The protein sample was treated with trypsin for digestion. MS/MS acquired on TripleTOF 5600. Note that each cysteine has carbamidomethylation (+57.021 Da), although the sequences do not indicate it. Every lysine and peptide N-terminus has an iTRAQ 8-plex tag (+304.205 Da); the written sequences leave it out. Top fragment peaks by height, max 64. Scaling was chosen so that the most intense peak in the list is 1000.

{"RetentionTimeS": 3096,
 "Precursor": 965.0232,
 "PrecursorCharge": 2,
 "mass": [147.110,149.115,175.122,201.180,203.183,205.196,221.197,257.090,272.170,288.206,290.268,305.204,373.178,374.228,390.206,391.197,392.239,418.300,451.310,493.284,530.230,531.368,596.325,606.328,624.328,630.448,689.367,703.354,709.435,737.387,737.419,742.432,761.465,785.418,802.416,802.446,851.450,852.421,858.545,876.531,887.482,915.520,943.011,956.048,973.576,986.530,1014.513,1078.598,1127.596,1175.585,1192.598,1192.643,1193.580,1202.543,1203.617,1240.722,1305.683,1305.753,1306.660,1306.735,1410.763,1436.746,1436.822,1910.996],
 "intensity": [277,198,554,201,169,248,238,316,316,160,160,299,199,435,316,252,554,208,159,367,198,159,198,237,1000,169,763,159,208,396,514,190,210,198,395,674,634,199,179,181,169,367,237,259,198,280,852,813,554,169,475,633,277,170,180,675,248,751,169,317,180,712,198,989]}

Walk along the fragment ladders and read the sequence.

The precursor sits at m/z 965.0232 with charge 2+, so the neutral mass is 1928.032 Da.

Beginning at water plus a proton (19.018), read the y ions from the C-terminus:
y1 175.122: +156.104 = R
y3 390.206: +215.084 = a gap (could be N + T, or Q + S, in either order)
y(n) 689.367: +299.161 = a gap (could be L/I + W, in either order)
y(n) 802.446: +113.079 = L/I
y(n) 915.520: +113.074 = L/I
y(n) 1078.598: +163.078 = Y
y(n) 1192.643: +114.045 = N
Subtract the last y ion from the whole peptide (MH+): 736.40 = an unassigned stretch

b series | from N-terminus | start H+ (1.007):
b1 392.239: +391.232 = S with the terminal +304.21
b2 493.284: +101.045 = T
b3 624.328: +131.044 = M
b4 737.419: +113.091 = L/I
b5 851.450: +114.031 = N
b6 1014.513: +163.063 = Y
b7 1127.596: +113.083 = L/I

That gives STMLNYLL<gap 299.161><gap 215.084>R; these steps do not settle the rest. Leu and Ile weigh the same, so both are written L.

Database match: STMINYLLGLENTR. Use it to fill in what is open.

Gap 299.161 -> GLE (299.148)
Gap 215.084 -> NT (215.091)
Total: 1928.034 Da calculated, 1928.032 Da from the precursor.

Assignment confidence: near certain
Ion assignments:
y1 175.122
y3-NH3 373.178
y3 390.206
internal INY 391.197
b1 392.239
b2 493.284
a3 596.325
b3-H2O 606.328
b3 624.328
y6 689.367
b4 737.419
y7-NH3 785.418
y7 802.446
b5 851.450
y8 915.520
b6 1014.513
y9 1078.598
b7 1127.596
y10-NH3 1175.585
y10 1192.643
y11 1305.683
b10 1410.763
y12 1436.746